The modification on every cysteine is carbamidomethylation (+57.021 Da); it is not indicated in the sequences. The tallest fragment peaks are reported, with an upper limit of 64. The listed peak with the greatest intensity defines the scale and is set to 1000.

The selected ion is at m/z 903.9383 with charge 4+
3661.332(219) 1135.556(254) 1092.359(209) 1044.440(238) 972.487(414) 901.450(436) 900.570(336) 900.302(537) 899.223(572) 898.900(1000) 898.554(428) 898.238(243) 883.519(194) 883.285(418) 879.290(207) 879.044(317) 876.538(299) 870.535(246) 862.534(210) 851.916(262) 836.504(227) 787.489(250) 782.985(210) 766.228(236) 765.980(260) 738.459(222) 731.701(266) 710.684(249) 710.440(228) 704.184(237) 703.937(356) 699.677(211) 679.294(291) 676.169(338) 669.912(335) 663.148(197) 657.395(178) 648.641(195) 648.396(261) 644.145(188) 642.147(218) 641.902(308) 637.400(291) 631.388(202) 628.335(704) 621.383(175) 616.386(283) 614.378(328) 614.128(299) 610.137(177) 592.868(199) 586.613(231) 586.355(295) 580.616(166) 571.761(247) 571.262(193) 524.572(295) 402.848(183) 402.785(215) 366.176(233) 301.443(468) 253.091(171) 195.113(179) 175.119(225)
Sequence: DHLPPPEEEPLVLMCGPPPMIQYACLPNLER
P(correct): 90%
Modified residues: only the fixed ones | Monoisotopic mass: 3611.7285 Da | Matched intensity: 16% | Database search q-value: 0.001
Assigned peaks: 175.119 is y(1), 253.091 is b(2), 366.176 is b(3), 571.262 is b(10)²⁺, 571.761 is b(10)²⁺ 13C, 628.335 is y(5), 901.450 is y(7), 972.487 is y(8), 1135.556 is y(9)

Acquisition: The sample was taken from Sus scrofa domesticus. Enzyme: trypsin. Instrument and fragmentation method: Q Exactive HF, HCD.